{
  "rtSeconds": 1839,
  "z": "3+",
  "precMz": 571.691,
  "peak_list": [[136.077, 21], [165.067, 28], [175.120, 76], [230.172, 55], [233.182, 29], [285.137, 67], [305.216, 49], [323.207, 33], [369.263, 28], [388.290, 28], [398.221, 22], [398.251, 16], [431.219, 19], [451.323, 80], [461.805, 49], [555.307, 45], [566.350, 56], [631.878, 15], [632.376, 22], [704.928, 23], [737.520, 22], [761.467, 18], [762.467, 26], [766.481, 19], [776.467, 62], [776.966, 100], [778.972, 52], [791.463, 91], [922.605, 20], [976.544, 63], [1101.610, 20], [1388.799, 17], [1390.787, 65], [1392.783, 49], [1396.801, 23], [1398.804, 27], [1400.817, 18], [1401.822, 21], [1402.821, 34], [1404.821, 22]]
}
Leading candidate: (tmtpro)-K(tmtpro)ANPQDK(tmtpro), 0.95
Share of listed intensity explained: 32%
Bond coverage: 4 of 6
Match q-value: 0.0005
Labelled peaks: 305.216 is tag ion | 369.263 is b1(2+) | 451.323 is y1 | 461.805 is b3(2+) | 566.350 is y2 | 631.878 is b6(2+) | 632.376 is b6(2+) iso1 | 737.520 is b1 | 791.463 is y4 | 922.605 is b3 | 976.544 is y6

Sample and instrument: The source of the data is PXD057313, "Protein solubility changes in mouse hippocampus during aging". In terms of species, the sample is from Mus musculus. Recorded for this sample: run type: fraction series; material: hippocampus; fraction: 9. Digest: trypsin. The instrument was Orbitrap Exploris 480, and the fragmentation method was HCD.